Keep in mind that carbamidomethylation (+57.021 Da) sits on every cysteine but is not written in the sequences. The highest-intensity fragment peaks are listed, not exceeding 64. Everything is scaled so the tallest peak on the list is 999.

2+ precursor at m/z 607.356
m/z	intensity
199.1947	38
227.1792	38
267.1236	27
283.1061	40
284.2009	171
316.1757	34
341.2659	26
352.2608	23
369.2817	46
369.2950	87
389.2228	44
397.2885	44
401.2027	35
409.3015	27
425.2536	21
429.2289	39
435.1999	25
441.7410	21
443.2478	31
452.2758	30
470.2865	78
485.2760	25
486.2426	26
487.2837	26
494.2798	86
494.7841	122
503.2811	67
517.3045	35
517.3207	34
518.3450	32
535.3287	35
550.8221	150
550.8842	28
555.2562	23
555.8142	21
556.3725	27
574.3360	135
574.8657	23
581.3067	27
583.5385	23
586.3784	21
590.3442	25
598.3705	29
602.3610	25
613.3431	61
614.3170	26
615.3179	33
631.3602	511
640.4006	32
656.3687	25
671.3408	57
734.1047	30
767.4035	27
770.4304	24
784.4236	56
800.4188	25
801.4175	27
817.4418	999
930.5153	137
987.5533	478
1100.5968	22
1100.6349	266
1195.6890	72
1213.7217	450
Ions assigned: y4 389.2228, y5 +K 517.3045, y6 +G 574.3360, y7 +G 631.3602, y7++ 316.1757, y8 +W 817.4418, y9 +I 930.5153, y10 +G 987.5533, y10++ 494.2798, y11 +L 1100.6349, y11++ 550.8221, b2 +IL 227.1792, b3 +G 284.2009, b4 +I 397.2885, b6 +WG 640.4006, y8-NH3 800.4188, p-H2O++ 598.3705, p 1213.7217, WGGK internal 429.2289
First choice: ILGIWGGKGQGK
Confidence: 99%
Explained intensity: 70%
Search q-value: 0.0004
Measured neutral mass: 1212.697 Da

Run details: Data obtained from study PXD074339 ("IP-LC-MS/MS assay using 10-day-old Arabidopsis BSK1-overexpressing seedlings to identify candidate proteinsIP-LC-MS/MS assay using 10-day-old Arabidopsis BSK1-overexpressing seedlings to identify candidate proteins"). The sample under study is from Arabidopsis thaliana. The sample: material: seedlings; time: 10 days; extract: anti-GFP immunoprecipitation. Proteins were subjected to digestion with trypsin. Instrument: timsTOF Pro; fragmentation: CID.